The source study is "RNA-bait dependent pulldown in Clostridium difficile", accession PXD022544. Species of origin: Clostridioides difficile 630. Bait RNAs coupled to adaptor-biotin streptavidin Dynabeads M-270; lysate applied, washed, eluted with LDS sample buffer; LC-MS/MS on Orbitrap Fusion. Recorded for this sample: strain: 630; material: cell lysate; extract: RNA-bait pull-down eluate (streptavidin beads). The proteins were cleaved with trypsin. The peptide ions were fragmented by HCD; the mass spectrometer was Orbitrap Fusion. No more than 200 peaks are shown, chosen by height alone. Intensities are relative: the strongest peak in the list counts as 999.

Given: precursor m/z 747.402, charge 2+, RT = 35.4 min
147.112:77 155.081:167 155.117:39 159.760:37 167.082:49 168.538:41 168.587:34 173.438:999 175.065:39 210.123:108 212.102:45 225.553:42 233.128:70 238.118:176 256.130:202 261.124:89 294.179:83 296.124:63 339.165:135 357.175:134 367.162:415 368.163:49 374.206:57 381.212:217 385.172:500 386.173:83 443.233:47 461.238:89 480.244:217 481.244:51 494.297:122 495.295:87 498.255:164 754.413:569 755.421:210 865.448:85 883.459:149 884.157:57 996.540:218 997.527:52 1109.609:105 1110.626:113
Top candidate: [+26.0157]-AGTELLEPYLSFK [90%]
Modified residues: an acetaldehyde adduct on the N-terminus | Calculated mass: 1492.7813 Da | Bonds covered: 10 of 12 | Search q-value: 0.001 | Measured neutral mass: 1492.789 Da | Order taken from the database: A1-G2, P8-Y9
Peaks accounted for: y1 (147.112); y2 (294.179); y3 (381.212); y4 (494.297); y6 (754.413); y7 (883.459); y8 (996.540); b2 (155.081); b3 (256.130); b4 (385.172); b5 (498.255); y7-H2O (865.448); b3-H2O (238.118); b4-H2O (367.162); b5-H2O (480.244); a4 (357.175); internal-PY-CO (233.128); internal-PY (261.124); internal-PYL (374.206); internal-PYLS (461.238); b4-H2O isotope (368.163); b4 isotope (386.173); b5-H2O isotope (481.244); y6 isotope (755.421)